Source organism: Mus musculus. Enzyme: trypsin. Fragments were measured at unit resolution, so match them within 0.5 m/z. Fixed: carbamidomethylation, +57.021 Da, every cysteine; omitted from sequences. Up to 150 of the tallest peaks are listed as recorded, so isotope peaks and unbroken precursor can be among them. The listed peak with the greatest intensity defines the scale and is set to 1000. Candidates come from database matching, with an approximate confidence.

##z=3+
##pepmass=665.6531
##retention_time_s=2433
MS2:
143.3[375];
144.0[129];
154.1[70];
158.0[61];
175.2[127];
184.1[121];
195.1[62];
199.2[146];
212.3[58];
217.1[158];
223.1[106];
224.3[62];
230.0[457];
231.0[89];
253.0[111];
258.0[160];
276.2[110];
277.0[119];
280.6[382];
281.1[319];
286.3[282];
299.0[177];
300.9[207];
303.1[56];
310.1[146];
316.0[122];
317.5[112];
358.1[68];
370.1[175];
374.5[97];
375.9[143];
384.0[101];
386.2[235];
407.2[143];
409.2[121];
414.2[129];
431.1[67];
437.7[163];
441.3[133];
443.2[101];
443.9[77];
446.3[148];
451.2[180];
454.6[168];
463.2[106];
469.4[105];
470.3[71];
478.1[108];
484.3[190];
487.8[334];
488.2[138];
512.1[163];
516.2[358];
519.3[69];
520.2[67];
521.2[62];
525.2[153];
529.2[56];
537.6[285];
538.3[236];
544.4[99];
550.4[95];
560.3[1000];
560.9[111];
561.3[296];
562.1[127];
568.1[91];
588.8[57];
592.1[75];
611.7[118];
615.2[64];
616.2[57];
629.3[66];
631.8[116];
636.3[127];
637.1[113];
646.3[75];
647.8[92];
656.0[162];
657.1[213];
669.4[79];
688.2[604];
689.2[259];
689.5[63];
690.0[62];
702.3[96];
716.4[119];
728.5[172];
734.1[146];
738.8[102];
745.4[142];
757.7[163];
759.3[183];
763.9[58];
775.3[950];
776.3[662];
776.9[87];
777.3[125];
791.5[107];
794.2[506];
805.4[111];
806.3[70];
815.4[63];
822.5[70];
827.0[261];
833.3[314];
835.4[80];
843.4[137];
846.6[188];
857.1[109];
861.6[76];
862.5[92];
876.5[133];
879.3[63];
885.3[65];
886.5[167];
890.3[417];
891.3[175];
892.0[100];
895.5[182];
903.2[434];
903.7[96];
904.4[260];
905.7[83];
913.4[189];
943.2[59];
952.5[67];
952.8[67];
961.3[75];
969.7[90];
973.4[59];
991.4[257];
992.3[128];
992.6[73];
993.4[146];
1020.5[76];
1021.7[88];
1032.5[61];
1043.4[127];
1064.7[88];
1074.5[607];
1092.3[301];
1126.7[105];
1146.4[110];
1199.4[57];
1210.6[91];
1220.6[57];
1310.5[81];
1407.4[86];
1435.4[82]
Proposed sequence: GLSYRGQAGTTQSGAPCQR 99%
Formula: C80H131N29O29S; Calculated mass: 1993.9388 Da; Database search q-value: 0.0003; Source protein: Coagulation factor XII (F12, Q80YC5); Position in protein: 222-240; Protein's organism: Mus musculus; Observed mass: 1993.937 Da
Explained peaks:
mz,ion
560.3,y4
775.3,y7
1074.5,b11-H2O
688.2,y6
230.0,a3
903.2,y8
890.3,b9
280.6,y4++
833.3,b8
1092.3,b11
689.2,y6 isotope
991.4,b10
891.3,b9 isotope
258.0,b3
992.3,b10 isotope
463.2,y3
885.3,y8-H2O
158.0,y1-NH3
973.4,b10-H2O
1220.6,b12
303.1,y2